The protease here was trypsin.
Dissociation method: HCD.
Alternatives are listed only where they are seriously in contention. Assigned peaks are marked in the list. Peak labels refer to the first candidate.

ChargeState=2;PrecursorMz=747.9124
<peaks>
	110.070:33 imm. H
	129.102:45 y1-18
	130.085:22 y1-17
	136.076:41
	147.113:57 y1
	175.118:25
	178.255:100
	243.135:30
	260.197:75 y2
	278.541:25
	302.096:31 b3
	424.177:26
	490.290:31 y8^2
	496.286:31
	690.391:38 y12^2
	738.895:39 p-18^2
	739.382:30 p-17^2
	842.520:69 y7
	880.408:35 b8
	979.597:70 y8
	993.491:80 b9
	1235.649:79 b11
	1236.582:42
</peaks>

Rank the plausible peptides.
DGETLHNLLLELK
Probability: 0.99

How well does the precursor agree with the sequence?
The calculated m/z equals 747.9118; accordingly, the error equals +0.9 ppm.

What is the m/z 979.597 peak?
Ion y8 is the peak at m/z 979.597: the last 8 residues (HNLLLELK), charge 1+.